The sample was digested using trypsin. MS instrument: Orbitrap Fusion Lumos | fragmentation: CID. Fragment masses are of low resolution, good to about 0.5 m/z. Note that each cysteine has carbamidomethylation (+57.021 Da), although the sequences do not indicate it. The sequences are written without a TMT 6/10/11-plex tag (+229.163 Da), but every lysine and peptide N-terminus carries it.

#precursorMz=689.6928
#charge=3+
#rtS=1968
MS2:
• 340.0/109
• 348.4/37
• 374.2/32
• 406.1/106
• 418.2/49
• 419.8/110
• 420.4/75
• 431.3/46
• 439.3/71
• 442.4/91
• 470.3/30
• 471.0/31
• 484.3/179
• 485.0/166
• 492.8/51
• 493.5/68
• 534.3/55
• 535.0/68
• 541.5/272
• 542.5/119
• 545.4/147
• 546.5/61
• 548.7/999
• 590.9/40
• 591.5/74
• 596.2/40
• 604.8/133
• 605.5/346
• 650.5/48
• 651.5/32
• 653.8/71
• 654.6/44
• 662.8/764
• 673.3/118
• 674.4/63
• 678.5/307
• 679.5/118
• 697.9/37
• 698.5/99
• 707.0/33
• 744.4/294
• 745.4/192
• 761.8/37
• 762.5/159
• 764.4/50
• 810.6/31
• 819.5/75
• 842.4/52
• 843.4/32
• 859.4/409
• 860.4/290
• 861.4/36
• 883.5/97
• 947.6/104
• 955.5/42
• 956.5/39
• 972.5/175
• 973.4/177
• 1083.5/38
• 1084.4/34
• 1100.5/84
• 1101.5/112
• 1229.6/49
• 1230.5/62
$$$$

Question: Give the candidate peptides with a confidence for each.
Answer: LVVHCEQLDAQNQQR
Est. probability: 99%
Other possibilities: -

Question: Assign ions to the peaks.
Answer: 548.7 is b7^2; 662.8 is b9^2; 859.4 is y7; 678.5 is b4; 744.4 is y6; 860.4 is y7 iso1; 541.5 is b3; 484.3 is b6^2; 972.5 is y8; 545.4 is y4; 604.8 is b8^2; 542.5 is b3 iso1; 679.5 is b4 iso1; 673.3 is y5; 419.8 is b5^2; 340.0 is b4^2; 442.4 is b2; 1100.5 is y9; 674.4 is y5 iso1; 546.5 is y4 iso1; 1229.6 is y10; 650.5 is a4; 431.3 is y3; 955.5 is y8-NH3; 697.9 is b10^2

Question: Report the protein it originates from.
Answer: Nucleolar pre-ribosomal-associated protein 1 (URB1, O60287), residues 964 to 978.